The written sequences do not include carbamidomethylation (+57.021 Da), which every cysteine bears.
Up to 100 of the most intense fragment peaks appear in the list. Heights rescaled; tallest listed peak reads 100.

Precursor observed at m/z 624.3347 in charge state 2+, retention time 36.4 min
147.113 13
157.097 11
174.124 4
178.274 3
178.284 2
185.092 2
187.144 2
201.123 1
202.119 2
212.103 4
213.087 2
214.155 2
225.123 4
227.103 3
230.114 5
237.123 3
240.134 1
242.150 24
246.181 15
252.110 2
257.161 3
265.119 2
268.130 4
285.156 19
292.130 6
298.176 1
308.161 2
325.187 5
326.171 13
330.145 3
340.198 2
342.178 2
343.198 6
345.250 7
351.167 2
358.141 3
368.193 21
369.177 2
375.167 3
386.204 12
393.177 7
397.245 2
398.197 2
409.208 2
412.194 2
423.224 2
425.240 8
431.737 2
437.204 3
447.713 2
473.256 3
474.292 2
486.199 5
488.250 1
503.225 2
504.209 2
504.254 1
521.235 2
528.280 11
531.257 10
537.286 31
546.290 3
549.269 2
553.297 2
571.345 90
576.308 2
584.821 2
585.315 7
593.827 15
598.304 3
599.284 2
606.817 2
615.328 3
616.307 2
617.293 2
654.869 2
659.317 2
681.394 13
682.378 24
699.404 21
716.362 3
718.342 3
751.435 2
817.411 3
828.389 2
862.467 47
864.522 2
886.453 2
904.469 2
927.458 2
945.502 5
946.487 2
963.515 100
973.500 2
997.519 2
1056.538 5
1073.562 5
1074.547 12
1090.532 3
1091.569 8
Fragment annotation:
ion	m/z
y1+	147.113
y2+	246.181
y3+	345.250
y4+	474.292
y5+	571.345
y6+	699.404
y7+	862.467
y7++	431.737
y8+	963.515
y9+	1091.569
y9++	546.290
b1+	157.097
b2+	285.156
b3+	386.204
b4+	549.269
y6-H2O+	681.394
y6-NH3+	682.378
y7-NH3++	423.224
y8-H2O+	945.502
y8-NH3+	946.487
y8-H2O++	473.256
y9-H2O+	1073.562
y9-NH3+	1074.547
y9-H2O++	537.286
b2-NH3+	268.130
b3-H2O+	368.193
b3-NH3+	369.177
b4-H2O+	531.257
b5-H2O+	659.317
a2+	257.161
p-H2O++	615.328
QT-CO internal	202.119
QT-H2O internal	212.103
PE internal	227.103
QT internal	230.114
TY-CO internal	237.123
TY internal	265.119
YQ internal	292.130
PEV-H2O internal	308.161
PEV internal	326.171
QTY-H2O internal	375.167
QTY internal	393.177
PEVV internal	425.240
QTYQ internal	521.235
Possible identities:
#1 (+43.01)-LQTYQPEVVK (likely, 80%)
Precursor neutral mass: 1246.655 Da

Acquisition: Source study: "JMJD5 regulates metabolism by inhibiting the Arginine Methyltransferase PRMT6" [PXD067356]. Species listed for the study: Homo sapiens and Mus musculus. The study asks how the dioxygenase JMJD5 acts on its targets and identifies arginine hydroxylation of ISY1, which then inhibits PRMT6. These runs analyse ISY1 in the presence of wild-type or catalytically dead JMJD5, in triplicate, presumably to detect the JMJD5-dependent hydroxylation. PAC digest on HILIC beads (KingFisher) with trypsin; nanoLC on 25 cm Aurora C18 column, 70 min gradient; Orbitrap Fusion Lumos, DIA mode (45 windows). Sample conditions: genotype: JMJD5 wild type. Proteins were proteolysed with trypsin. Mass spectrometer: Orbitrap Fusion Lumos. Fragmentation method: HCD.